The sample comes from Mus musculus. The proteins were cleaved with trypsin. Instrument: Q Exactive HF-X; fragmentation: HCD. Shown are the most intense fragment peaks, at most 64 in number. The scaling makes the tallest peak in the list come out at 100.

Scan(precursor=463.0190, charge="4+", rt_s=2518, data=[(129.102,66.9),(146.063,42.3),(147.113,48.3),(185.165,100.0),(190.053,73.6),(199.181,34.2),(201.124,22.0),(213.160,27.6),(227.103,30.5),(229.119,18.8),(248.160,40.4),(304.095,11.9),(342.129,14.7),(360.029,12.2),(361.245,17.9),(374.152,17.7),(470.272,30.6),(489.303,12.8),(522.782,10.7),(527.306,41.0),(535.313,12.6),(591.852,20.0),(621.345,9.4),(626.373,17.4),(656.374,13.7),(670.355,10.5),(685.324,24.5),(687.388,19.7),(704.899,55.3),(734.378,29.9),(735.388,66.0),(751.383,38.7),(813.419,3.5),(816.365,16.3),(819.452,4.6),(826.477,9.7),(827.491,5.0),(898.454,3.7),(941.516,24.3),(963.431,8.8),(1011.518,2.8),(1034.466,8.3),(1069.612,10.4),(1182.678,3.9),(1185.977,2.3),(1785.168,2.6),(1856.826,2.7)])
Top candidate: IVIDPEIKDSLVSHRK
P(correct): 0.99
Close rivals: none close
Calculated monoisotopic mass: 1848.0469 Da
Cleavages seen: 9 of 15
Taxon: Mus musculus
Assignments: y1-H2O = 129.102 | y1 = 147.113 | a2 = 185.165 | b2 = 213.160 | internal DPE = 342.129 | y12³⁺ = 470.272 | y4 = 527.306 | y9²⁺ = 535.313 | y10²⁺ = 591.852 | y5 = 626.373 | y11²⁺ = 656.374 | y12²⁺ = 704.899 | y8 = 941.516 | y9 = 1069.612